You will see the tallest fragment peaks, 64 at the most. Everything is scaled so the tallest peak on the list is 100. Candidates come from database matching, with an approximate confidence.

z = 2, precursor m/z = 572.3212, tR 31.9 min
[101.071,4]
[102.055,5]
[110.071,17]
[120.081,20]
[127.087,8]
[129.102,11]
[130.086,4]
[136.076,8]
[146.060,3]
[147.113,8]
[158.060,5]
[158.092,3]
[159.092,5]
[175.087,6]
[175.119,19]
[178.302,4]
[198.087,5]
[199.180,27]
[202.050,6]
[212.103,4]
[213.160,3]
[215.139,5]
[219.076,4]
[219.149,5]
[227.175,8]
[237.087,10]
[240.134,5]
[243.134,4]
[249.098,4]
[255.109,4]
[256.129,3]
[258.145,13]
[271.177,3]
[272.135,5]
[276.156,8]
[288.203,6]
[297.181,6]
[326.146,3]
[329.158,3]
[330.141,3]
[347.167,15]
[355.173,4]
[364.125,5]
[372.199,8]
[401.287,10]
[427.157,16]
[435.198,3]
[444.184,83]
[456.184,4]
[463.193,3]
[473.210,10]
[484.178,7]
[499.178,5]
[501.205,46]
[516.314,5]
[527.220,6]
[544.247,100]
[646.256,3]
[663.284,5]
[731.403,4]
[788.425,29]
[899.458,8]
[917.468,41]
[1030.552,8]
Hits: {"LLEGSQDILR": 0.99}
Mods: none | Elemental formula: C49H86N14O17 | Precursor mass error: -1.5 ppm | Backbone bonds with an ion: 8 of 9 | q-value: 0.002 | From protein: Integrin alpha-2 domain-containing protein (O3P69_010183, A0AAW0TUQ6) | Position in protein: 604-613 | Termini: one end was not made by the enzyme
Annotated peaks: 917.468 y8, 788.425 y7, 199.180 a2, 175.119 y1, 401.287 y3, 899.458 y8-H2O, 1030.552 y9, 227.175 b2, 288.203 y2, 516.314 y4, 102.055 Imm-E, 731.403 y6, 101.071 Imm-Q, 158.092 y1-NH3, 271.177 y2-NH3

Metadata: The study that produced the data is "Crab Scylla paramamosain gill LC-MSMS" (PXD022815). Sample from Scylla paramamosain. Protein digestion was performed with trypsin. For these measurements the instrument was Orbitrap Fusion Lumos and fragmentation was done by HCD.